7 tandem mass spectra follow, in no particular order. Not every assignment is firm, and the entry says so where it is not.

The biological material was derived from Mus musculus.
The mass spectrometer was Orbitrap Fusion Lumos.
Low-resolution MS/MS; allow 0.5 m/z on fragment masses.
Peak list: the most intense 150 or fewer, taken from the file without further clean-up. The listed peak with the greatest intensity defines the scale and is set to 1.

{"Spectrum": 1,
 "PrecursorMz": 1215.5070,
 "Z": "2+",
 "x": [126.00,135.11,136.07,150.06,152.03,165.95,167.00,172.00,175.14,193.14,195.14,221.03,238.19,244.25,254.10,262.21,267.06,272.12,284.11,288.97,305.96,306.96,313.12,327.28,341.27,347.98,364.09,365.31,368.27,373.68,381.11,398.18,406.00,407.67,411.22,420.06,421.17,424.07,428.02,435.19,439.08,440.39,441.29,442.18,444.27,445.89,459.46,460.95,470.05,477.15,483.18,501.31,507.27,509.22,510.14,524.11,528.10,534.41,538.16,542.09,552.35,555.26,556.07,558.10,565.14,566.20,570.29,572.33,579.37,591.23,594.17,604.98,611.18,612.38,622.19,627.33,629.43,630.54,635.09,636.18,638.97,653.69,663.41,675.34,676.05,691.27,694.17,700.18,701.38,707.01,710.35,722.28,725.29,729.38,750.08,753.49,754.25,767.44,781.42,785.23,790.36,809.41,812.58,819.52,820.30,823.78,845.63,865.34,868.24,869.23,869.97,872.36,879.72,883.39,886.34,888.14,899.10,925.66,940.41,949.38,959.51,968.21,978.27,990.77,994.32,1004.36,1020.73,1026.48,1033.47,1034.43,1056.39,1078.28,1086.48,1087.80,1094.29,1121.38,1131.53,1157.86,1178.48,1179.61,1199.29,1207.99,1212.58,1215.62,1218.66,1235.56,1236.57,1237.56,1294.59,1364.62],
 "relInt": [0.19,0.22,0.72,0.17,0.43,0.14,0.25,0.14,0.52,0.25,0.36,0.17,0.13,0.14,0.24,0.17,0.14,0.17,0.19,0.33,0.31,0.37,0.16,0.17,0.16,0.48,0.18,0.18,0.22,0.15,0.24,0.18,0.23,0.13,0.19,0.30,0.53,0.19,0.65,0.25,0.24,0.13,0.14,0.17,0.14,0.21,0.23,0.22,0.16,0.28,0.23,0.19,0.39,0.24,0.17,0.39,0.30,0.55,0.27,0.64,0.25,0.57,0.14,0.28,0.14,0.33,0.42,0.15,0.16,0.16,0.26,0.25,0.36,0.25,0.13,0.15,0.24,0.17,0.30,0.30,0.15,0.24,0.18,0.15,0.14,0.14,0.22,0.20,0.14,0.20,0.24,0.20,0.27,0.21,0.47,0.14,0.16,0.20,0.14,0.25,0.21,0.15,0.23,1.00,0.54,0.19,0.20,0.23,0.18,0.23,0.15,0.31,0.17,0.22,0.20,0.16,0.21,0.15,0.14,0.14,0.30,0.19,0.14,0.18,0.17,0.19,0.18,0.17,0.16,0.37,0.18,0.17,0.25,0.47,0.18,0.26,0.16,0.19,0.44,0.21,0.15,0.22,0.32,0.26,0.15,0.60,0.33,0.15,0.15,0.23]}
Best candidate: no reliable match

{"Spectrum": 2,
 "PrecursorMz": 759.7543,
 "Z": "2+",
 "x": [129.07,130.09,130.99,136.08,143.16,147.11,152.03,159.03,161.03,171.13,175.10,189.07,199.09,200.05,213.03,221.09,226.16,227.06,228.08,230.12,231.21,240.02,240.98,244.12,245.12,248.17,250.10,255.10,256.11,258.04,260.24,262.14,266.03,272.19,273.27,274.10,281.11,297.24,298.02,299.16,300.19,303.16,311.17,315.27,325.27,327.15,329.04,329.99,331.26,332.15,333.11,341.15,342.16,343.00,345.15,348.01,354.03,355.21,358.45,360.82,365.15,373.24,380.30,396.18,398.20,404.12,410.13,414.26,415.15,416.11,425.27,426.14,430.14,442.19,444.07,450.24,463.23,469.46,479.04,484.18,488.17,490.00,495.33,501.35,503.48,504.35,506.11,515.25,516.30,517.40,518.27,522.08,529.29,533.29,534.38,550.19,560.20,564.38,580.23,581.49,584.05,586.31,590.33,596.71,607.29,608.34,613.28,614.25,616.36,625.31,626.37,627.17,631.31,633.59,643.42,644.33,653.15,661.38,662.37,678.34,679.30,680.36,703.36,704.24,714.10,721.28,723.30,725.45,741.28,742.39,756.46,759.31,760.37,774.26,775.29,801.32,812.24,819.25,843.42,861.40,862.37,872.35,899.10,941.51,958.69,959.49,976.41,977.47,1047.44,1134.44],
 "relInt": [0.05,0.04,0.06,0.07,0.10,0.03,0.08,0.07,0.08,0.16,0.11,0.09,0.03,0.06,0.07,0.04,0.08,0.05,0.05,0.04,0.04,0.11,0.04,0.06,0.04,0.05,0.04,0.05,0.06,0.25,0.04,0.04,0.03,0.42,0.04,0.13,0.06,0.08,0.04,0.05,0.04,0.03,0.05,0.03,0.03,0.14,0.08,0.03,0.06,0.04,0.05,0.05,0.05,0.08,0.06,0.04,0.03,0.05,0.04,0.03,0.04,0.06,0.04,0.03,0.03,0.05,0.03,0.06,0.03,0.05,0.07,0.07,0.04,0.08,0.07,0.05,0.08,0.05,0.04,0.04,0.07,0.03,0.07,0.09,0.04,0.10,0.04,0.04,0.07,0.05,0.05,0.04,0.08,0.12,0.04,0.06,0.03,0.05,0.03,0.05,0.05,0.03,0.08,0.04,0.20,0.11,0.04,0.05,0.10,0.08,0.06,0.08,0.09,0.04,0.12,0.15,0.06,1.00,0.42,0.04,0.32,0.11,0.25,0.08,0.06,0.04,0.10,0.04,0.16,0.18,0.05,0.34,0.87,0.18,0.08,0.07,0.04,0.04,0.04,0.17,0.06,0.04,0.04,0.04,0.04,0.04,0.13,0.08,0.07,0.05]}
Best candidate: none found

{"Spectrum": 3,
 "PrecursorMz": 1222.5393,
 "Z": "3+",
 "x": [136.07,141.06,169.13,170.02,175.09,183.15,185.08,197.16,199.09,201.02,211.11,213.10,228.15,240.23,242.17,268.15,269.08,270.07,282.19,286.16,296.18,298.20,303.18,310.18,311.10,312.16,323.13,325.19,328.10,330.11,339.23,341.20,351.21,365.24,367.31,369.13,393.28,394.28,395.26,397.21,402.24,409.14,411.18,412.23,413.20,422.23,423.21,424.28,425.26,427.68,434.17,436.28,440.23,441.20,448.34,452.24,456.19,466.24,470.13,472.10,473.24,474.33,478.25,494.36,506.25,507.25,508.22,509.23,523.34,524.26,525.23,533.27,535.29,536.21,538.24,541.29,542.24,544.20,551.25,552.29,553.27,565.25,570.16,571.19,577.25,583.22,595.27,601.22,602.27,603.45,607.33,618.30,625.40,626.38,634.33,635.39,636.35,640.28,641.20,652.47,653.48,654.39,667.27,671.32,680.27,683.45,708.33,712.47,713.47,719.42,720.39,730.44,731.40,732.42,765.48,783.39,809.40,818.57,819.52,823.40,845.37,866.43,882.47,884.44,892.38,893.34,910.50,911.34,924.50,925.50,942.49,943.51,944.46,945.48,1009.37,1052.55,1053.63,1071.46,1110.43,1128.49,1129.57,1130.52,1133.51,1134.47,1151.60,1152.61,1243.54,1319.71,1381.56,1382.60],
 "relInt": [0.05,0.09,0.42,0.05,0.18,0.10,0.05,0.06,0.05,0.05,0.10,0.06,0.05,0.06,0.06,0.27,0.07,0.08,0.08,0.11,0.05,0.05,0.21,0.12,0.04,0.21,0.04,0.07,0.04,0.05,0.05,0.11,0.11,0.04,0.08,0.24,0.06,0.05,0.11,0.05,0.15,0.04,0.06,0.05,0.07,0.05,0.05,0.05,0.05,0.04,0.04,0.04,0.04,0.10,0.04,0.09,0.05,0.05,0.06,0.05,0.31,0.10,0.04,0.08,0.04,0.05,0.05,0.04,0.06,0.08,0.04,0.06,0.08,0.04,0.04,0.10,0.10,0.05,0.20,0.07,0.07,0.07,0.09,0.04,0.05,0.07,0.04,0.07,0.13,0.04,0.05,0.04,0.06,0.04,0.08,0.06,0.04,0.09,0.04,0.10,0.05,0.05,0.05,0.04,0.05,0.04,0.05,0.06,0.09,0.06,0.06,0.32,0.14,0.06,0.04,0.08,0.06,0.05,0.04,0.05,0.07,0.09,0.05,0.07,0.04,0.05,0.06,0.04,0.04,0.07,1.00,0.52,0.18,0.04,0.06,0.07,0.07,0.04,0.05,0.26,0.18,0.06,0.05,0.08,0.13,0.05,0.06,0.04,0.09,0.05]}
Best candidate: GPSPLVTMTPAVPAVT(ph)PVDEES(ph)SDGEPDQEAVQR
Estimated confidence: tentative
Alternatives: GPSPLVTMTPAVPAVT(ph)PVDEESS(ph)DGEPDQEAVQR (tentative); GPSPLVTMTPAVPAVTPVDEES(ph)S(ph)DGEPDQEAVQR (speculative)
These differ only in where the modification sits.
Peak annotations (top candidate): 942.49 = y8; 943.51 = y8+i; 730.44 = y6; 473.24 = y4; 1128.49 = y10; 303.18 = y2; 551.25 = b6; 175.09 = y1; 1129.57 = y10+i; 402.24 = y3; 731.40 = y6+i; 602.27 = y5; 1151.60 = b12; 286.16 = y2-NH3; 652.47 = b7; 474.33 = y4+i; 866.43 = b9-H2O; 452.24 = b5; 634.33 = b7-H2O; 783.39 = b8; 884.44 = b9; 845.37 = y7; 1052.55 = b11; 552.29 = b6+i; 1243.54 = y11; 533.27 = b6-H2O; 242.17 = b3; 339.23 = b4; 1152.61 = b12+i; 653.48 = b7+i; 1071.46 = y9; 603.45 = y5+i; 1319.71 = b14

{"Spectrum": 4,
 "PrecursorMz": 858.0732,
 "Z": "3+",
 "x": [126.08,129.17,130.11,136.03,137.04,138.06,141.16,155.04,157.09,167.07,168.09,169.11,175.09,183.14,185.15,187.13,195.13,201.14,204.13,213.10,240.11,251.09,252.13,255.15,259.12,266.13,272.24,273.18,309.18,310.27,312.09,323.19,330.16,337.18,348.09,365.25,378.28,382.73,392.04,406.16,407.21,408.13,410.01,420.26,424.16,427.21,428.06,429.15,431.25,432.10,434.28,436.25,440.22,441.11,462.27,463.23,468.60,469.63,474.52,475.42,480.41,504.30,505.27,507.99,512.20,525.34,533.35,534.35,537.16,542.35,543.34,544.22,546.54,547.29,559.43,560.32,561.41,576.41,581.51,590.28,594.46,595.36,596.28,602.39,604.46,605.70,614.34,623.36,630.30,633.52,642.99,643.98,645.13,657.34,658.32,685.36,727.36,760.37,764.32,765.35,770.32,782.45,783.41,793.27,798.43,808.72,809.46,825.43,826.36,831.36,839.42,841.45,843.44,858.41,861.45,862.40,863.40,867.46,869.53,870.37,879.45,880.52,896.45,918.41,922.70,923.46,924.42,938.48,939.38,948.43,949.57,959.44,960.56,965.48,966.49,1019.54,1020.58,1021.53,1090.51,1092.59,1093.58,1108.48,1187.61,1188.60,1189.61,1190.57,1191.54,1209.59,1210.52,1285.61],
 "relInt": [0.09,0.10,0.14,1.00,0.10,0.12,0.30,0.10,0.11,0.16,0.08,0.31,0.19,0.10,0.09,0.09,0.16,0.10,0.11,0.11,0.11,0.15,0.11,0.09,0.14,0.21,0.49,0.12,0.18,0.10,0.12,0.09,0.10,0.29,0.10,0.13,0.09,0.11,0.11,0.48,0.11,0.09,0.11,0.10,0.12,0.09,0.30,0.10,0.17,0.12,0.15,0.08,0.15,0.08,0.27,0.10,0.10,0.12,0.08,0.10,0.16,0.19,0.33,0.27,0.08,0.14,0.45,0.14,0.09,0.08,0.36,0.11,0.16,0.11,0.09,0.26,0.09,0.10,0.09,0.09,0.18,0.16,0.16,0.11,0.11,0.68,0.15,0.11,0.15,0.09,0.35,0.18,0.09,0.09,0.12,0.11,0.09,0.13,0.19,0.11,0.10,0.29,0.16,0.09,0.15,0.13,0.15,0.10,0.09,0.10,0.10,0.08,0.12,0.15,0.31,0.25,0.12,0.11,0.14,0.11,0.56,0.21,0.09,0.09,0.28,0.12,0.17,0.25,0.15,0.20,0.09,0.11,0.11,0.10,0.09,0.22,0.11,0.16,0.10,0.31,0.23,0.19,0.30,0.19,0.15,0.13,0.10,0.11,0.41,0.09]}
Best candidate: APPGPLPPAAS(ph)PGPPAAS(ph)PPAAPSSPR
Estimated confidence: good
Peak annotations: 879.45 = y9; 272.24 = y2; 533.35 = b6; 543.34 = y5; 642.99 = y14-H3PO4^2 or y13^2; 1092.59 = b13-H3PO4; 169.11 = b2; 861.45 = y9-H2O; 141.16 = a2; 1187.61 = y13-H3PO4; 782.45 = y8; 1093.58 = b13-H3PO4+i; 1019.54 = y11-H3PO4; 266.13 = b3; 880.52 = y9+i; 175.09 = y1; 1188.60 = y12; 783.41 = y8+i; 614.34 = y6; 630.30 = b7; 798.43 = b9 or b18-H3PO4^2; 1189.61 = y12+i; 869.53 = b10; 525.34 = y5-H2O; 534.35 = b6+i; 544.22 = y5+i; 685.36 = y7; 420.26 = b5; 1285.61 = y13; 727.36 = b8; 323.19 = b4; 255.15 = y2-NH3

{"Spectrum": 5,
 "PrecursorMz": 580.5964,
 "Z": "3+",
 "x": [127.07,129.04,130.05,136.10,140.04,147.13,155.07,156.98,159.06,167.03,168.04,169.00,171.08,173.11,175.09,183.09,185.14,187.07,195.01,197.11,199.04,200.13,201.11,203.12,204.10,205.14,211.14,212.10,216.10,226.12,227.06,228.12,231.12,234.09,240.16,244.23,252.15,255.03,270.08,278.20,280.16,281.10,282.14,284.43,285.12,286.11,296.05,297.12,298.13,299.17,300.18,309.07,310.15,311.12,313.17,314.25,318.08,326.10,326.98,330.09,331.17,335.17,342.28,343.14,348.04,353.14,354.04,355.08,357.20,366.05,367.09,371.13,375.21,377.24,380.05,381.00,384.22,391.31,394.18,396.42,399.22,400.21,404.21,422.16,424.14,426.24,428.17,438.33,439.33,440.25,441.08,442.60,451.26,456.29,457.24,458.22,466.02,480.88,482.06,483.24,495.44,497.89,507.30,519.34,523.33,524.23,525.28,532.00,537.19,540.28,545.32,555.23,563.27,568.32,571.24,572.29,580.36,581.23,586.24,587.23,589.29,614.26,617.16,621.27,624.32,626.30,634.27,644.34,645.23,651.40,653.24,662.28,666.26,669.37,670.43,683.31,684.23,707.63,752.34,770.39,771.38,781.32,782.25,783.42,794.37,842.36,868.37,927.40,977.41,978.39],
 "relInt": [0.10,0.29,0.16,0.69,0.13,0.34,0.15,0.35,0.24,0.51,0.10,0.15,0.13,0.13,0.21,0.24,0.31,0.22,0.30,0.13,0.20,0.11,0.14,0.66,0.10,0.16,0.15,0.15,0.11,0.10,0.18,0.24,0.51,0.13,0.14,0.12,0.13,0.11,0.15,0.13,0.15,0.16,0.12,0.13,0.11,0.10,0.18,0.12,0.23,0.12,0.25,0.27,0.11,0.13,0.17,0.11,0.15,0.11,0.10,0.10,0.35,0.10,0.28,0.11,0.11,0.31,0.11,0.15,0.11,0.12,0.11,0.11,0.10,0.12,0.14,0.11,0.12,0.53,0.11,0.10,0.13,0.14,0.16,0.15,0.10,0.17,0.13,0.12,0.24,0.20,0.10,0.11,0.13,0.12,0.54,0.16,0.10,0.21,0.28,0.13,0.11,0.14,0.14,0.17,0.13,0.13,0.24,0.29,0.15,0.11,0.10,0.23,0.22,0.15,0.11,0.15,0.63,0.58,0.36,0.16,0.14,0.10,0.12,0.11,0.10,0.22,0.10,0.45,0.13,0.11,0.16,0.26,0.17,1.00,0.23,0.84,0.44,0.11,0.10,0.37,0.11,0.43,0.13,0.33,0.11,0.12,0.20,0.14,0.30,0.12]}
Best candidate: TESVTSGPLSPEGS(ph)PSK
Estimated confidence: firm
Peak annotations: 683.31 = y7-H3PO4; 203.12 = a2; 457.24 = y5-H3PO4; 391.31 = y7^2; 231.12 = b2; 684.23 = y6; 781.32 = y7; 586.24 = y6-H3PO4; 331.17 = y3; 147.13 = y1; 662.28 = b7 or y13^2; 555.23 = y5; 868.37 = y8; 666.26 = y6-H2O; 458.22 = y5-H3PO4+i; 318.08 = b3; 568.32 = y11^2; 400.21 = y4-H3PO4; 782.25 = y7+i; 234.09 = y2; 399.22 = b4-H2O

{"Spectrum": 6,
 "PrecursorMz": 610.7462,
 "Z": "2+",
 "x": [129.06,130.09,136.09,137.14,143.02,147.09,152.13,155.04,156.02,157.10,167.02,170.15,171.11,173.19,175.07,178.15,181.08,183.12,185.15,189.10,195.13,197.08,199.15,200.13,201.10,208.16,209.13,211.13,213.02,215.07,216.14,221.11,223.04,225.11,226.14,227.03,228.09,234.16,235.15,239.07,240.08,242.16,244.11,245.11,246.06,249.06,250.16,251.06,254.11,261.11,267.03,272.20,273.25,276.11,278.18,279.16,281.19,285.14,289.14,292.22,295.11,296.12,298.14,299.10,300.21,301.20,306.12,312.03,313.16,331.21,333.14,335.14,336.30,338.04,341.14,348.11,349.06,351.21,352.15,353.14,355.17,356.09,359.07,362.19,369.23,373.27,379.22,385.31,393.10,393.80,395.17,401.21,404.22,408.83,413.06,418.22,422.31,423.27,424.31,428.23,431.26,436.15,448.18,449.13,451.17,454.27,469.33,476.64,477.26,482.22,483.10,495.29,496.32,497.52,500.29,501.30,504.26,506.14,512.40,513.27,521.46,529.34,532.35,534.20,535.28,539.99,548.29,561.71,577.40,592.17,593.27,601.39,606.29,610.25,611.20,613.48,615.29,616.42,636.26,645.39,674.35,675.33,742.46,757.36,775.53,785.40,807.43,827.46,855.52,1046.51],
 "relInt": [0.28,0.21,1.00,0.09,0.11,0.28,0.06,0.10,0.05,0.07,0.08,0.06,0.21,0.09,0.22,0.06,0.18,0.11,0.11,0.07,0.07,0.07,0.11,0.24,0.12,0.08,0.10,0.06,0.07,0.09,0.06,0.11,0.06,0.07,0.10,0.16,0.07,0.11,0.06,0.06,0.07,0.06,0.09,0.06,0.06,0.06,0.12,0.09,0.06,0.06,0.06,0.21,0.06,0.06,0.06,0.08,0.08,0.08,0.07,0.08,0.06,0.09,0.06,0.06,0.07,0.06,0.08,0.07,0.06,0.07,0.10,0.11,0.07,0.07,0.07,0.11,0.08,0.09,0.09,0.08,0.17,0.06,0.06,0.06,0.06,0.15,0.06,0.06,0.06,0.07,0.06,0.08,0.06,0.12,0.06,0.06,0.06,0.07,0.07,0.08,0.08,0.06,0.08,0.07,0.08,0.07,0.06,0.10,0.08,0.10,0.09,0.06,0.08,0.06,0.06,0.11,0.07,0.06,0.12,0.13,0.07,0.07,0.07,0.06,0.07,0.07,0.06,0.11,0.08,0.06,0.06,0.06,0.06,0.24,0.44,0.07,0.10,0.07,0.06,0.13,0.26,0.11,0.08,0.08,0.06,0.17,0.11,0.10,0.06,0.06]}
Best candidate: ST(ph)PT(ph)PELTSK
Estimated confidence: tentative
Alternatives: S(ph)TPT(ph)PELTSK (speculative); S(ph)T(ph)PTPELTSK (speculative)
These differ only in where the modification sits.
Peak annotations (top candidate): 147.09 = y1; 129.06 = y1-H2O; 674.35 = y6; 171.11 = b2-H3PO4; 335.14 = y3; 561.71 = precursor-H3PO4^2; 348.11 = b3-H2O; 234.16 = y2; 428.23 = y7^2 or y8-H3PO4^2; 448.18 = y4; 431.26 = y4-NH3; 577.40 = y5; 757.36 = y7-H3PO4

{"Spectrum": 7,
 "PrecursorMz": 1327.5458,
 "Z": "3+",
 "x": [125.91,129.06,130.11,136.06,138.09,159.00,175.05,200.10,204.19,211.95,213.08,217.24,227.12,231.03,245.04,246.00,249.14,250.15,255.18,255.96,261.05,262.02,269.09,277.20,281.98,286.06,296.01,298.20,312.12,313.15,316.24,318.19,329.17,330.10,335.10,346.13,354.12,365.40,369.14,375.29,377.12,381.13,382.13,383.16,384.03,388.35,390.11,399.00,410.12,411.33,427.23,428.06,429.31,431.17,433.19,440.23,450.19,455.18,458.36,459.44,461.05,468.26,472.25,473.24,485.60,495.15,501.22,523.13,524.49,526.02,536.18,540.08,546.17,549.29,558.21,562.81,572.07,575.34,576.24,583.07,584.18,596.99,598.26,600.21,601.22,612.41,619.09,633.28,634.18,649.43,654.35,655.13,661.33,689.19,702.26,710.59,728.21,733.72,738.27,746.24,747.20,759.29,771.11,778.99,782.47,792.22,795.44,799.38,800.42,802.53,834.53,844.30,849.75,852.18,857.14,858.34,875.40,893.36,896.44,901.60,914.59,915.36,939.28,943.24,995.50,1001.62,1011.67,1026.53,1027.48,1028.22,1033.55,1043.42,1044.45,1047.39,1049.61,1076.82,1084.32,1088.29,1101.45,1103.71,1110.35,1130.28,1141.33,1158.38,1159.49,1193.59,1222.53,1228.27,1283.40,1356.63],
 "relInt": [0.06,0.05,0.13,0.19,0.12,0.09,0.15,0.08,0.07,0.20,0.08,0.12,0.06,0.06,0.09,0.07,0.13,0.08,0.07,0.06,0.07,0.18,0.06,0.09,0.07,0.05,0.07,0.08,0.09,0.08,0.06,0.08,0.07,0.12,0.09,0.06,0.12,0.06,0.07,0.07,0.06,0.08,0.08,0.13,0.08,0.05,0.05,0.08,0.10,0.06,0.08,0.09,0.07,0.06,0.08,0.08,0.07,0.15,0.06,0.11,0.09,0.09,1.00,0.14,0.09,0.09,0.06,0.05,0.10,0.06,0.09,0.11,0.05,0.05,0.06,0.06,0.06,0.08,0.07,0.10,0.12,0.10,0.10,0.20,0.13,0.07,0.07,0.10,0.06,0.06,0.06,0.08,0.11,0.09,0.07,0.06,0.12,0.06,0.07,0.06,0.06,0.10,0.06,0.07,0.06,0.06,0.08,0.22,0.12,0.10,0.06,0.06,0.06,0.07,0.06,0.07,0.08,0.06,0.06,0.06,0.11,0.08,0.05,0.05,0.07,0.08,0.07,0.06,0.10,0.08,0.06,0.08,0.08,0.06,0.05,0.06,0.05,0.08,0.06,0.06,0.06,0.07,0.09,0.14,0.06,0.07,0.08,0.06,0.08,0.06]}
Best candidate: unidentified